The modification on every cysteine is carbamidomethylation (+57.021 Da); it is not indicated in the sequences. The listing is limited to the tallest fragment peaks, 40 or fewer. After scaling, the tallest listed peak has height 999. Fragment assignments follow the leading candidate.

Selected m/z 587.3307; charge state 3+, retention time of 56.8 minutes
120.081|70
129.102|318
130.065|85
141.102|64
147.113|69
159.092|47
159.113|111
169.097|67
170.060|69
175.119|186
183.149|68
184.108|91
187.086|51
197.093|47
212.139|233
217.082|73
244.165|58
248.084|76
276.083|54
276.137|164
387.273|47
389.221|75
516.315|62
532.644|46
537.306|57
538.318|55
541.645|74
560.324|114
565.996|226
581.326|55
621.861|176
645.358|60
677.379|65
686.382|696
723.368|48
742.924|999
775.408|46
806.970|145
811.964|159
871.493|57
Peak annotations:
- 175.119: y1+
- 212.139: b2-CH4SO+
- 276.137: b2+
- 387.273: y3+
- 389.221: b3+
- 516.315: y4+
- 538.318: y13+++
- 565.996: precursor-CH4SO+++
- 581.326: precursor-H2O+++
- 621.861: y10++
- 645.358: y5+
- 677.379: y11-H2O++
- 686.382: y11++
- 742.924: y12++
- 806.970: y13++
Rank 1: M(ox)KIETNRLLEELVR (99%)
Modified residues: oxidation on M1; Molecular formula: C75H134N22O24S; Monoisotopic mass: 1758.9662 Da; Matched intensity: 62%; Cleavages seen: 8 of 13; Organism: Homo sapiens; Observed mass: 1758.970 Da; Order not shown by the fragments: T5-L9, L12-V13

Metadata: This one is from Homo sapiens. Conditions of this sample: tag: TAP. Cleavage enzyme: trypsin. Tandem mass spectra were obtained by HCD.